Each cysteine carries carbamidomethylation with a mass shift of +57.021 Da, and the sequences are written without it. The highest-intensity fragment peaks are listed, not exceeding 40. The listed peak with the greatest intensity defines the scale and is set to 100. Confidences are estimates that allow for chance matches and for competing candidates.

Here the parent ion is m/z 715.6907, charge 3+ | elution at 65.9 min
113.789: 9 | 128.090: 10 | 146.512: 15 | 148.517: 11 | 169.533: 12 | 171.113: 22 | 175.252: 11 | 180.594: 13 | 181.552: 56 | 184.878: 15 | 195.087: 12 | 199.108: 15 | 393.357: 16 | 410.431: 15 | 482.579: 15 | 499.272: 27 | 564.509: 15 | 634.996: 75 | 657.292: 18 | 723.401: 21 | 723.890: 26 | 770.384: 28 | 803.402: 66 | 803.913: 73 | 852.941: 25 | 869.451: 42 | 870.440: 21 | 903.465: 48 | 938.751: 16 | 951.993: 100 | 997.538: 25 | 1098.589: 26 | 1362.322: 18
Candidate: (+42.01)-AEPTVCSFLTKVLCAHGGR - 0.99
Modifications: acetylation on the N-terminus | Precursor error: -0.2 ppm | Intensity explained: 60% | Backbone bonds with an ion: 10 of 18 | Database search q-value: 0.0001 | Source protein: Zinc finger CCCH-type antiviral protein 1-like (ZC3HAV1L, Q96H79) | Residues: 2-20 | Organism: Homo sapiens | Order not fixed by the main ion series: A1-E2, S7-L9, C14-R19
Ions assigned:
  657.29 y6
  770.38 y7
  869.45 y8
  997.54 y9
  499.27 y9++
  1098.59 y10
  723.40 y13++
  803.40 y14++
  852.94 y15++
  903.47 y16++
  951.99 y17++
  635.00 y17+++
  171.11 int PT-CO
  195.09 int HG
  199.11 int PT

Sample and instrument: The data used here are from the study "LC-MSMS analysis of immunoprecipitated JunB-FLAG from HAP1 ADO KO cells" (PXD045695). The sample material stems from Homo sapiens. Recorded for this sample: strain: HAP1; material: cells; genotype: ADO knockout, transfected with JUNB-FLAG plasmid; health: chronic myelogenous leukemia derived cell line; treatment: non-targeting control siRNA; dose: 25 nM siRNA; medium: IMDM; extract: JUNB-FLAG immunoprecipitation (Flag-Trap), Arg-C digest. Mass spectrometer Orbitrap Eclipse, fragmentation HCD.